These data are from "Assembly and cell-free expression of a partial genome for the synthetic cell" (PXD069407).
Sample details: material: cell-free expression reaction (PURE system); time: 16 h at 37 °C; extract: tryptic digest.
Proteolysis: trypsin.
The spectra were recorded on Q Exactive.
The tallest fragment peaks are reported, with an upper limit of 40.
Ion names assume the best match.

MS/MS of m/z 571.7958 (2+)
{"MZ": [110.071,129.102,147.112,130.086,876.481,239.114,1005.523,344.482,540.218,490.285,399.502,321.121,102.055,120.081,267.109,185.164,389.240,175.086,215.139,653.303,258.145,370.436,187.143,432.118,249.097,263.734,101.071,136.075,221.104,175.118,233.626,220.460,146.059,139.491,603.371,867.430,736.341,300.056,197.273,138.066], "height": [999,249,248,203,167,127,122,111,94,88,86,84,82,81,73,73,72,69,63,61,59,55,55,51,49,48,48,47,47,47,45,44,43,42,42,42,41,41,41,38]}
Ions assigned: 110.071 -> H immonium | 129.102 -> y1-H2O | 147.112 -> y1 | 130.086 -> y1-NH3 | 876.481 -> y7 | 239.114 -> a2 | 1005.523 -> y8 | 540.218 -> b4 | 490.285 -> y4 | 102.055 -> E immonium | 267.109 -> b2 | 389.240 -> y3 | 215.139 -> int IT | 653.303 -> b5 | 258.145 -> y2-H2O | 187.143 -> int IT-CO | 249.097 -> b2-H2O | 603.371 -> y5 | 867.430 -> b7 | 736.341 -> b6-H2O
Possible identities:
- HEAW[Oxidation]ITLEK: 75%
Neutral mass: 1141.577 Da